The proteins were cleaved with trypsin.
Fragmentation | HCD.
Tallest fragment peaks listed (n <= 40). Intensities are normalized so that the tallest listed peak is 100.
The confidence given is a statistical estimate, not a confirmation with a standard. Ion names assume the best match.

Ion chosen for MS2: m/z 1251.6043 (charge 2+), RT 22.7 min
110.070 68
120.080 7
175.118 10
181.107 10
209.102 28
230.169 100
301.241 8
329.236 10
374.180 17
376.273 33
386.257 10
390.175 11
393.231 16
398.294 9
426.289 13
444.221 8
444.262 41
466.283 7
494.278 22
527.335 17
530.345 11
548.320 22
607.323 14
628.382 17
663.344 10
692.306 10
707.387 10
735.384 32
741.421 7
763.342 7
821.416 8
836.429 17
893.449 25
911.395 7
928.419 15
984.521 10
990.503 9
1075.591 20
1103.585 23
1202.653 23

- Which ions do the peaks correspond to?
  H immonium at 110.070 | F immonium at 120.080 | internal HA-CO at 181.107 | internal HA at 209.102 | tag ion at 230.169 | a1 at 301.241 | b1 at 329.236 | y3 at 374.180 | b2 at 444.262 | b3 at 607.323 | a4 at 707.387 | b4 at 735.384 | b5 at 836.429 | b6 at 893.449 | y9-NH3 at 911.395 | y9 at 928.419 | b7 at 990.503 | a8 at 1075.591 | b8 at 1103.585 | b9 at 1202.653

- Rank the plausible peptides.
    [TMT6plex]-VDYQTGPIVWGEPGTNGQHAF, 99%

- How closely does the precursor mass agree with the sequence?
  Expected m/z 1251.6162; deviation -9.5 ppm.

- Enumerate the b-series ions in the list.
  b1, b2, b3, b4, b5, b6, b7, b8 and b9.

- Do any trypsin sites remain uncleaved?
  Zero.